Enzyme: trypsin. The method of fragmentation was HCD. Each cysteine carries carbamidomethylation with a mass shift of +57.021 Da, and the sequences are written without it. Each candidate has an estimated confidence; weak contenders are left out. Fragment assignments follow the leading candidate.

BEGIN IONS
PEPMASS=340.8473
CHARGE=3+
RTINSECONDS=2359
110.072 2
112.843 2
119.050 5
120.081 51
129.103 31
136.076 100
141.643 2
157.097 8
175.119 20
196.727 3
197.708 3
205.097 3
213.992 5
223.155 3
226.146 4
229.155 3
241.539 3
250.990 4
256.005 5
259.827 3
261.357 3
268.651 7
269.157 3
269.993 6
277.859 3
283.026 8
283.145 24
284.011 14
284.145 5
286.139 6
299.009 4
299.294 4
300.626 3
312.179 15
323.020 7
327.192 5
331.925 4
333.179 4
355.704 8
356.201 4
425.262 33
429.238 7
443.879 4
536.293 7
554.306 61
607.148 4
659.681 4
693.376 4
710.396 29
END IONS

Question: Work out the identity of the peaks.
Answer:
175.119 y1+
312.179 y2+
425.262 y3+
554.306 y4+
327.192 y5++
710.396 y6+
355.704 y6++
429.238 y7++
536.293 y4-H2O+
268.651 y4-H2O++
693.376 y6-NH3+
283.145 a2+
129.103 internal GV-CO
157.097 internal GV
205.097 internal FG
286.139 internal GVE
110.072 H immonium
120.081 F immonium
136.076 Y immonium

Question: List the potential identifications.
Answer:
1. YFGVELHR [secure, 99%]

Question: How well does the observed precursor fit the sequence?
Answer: Theoretical m/z = 340.8469, thus error = +1.2 ppm.

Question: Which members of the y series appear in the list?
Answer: y1, y2, y3, y4, y5, y6 and y7.

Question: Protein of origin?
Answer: Mitogen-activated protein kinase kinase kinase 4 (MAP3K4, Q9Y6R4), residues 1405 to 1412.